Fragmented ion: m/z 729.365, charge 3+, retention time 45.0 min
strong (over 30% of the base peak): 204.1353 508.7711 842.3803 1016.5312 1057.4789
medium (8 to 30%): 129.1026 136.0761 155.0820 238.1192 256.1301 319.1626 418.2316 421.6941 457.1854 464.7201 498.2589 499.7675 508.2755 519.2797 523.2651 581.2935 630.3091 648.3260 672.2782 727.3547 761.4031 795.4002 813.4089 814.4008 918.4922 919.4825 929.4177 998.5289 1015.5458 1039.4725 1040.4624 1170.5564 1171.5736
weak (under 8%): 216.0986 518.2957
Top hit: SGLQHGFDSQLPGTLETVN[Deamidated]GK
Match confidence: 0.99
Next best: none found
Theoretical neutral mass: 2185.0651 Da
Order not fixed by the main ion series: S1-H5, G6-F7, G13-T14, G20-K21
Assignments:
m/z 204.14: y_2
m/z 319.16: y_3
m/z 418.23: y_4
m/z 519.28: y_5
m/z 648.33: y_6
m/z 761.40: y_7
m/z 919.48: y_9
m/z 1016.53: y_10
m/z 508.77: y_10^2
m/z 523.27: b_5
m/z 727.35: b_7
m/z 842.38: b_8
m/z 421.69: b_8^2
m/z 929.42: b_9
m/z 1057.48: b_10
m/z 1170.56: b_11
m/z 129.10: y_1-H2O
m/z 630.31: y_6-H2O
m/z 998.53: y_10-H2O
m/z 499.77: y_10-H2O^2
m/z 795.40: y_15-NH3^2
m/z 1039.47: b_10-H2O
m/z 1040.46: b_10-NH3
m/z 155.08: int(PG)
m/z 216.10: int(SQ)
m/z 238.12: int(PGT-H2O)
m/z 256.13: int(PGT)
m/z 457.19: int(HGFD)
m/z 498.26: int(PGTLE)

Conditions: The specimen is from Homo sapiens. For digestion, trypsin was used. Fragmentation used: HCD.